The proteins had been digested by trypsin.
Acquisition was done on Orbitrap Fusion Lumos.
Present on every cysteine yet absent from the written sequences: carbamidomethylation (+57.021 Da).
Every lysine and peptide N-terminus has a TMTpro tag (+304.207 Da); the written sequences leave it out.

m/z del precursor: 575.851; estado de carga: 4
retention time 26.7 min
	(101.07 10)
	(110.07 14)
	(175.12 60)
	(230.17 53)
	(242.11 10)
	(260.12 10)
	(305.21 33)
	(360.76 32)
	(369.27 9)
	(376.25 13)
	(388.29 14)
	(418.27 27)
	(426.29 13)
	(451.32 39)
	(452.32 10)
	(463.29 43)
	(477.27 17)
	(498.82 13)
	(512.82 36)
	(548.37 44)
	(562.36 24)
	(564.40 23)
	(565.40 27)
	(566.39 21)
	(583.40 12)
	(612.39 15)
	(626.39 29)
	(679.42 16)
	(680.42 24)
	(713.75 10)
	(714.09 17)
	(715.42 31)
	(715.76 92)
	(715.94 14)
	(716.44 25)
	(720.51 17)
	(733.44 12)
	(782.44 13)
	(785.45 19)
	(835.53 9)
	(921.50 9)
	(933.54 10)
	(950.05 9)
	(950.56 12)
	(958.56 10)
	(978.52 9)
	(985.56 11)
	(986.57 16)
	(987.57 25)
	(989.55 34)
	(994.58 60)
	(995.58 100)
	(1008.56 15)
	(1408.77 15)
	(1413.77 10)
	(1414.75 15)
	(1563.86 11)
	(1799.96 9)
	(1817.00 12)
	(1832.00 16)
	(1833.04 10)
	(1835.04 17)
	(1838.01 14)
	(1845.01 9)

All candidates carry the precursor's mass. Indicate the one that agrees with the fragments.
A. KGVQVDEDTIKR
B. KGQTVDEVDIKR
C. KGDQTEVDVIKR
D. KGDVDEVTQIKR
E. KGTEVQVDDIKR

Choice E, KGTEVQVDDIKR.

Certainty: high, 99%
Peaks accounted for: 101.07 = Imm-Q | 175.12 = y1 | 305.21 = tag ion | 360.76 = y3²⁺ | 369.27 = b1²⁺ | 418.27 = y4²⁺ | 512.82 = b4²⁺ | 562.36 = b5²⁺ | 626.39 = b6²⁺ | 720.51 = y3 | 733.44 = b8²⁺ | 782.44 = y11²⁺ | 835.53 = y4 | 933.54 = y5-NH3 | 950.56 = y5 | 1563.86 = y11